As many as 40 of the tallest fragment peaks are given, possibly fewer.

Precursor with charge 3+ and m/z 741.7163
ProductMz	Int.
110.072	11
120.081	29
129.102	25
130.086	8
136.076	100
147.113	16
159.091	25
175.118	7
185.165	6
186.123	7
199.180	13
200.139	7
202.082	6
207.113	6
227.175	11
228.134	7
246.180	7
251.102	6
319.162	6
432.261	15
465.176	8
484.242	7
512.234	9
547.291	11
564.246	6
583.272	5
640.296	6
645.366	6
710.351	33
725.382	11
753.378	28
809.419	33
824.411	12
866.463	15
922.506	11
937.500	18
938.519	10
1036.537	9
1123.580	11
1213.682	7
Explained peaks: {"147.113": "y1+", "246.180": "y2+", "432.261": "y3+", "547.291": "y4+", "710.351": "y5+", "809.419": "y6+", "922.506": "y7+", "1123.580": "y9+", "512.234": "b5+", "753.378": "b8+", "866.463": "b9+", "937.500": "b10+", "129.102": "y1-H2O+", "130.086": "y1-NH3+", "484.242": "a5+", "725.382": "a8+", "200.139": "int. NL-CO", "202.082": "int. SN", "228.134": "int. NL", "251.102": "int. YS", "465.176": "int. YDW", "564.246": "int. VYDW", "136.076": "immonium Y", "159.091": "immonium W"}
First choice: (fo)-LPDSALAGLAYSNLVYDWVK, fair, 65%; alternatively LPDS(fo)ALAGLAYSNLVYDWVK, speculative, 20%
Too few site-determining ions to place the modification firmly.
Organism: Mus musculus

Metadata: Species: Mus musculus. Conditions of this sample: genotype: wild type; material: heart; extract: integral membrane fraction (carbonate-extracted); time: adult. enzyme=trypsin.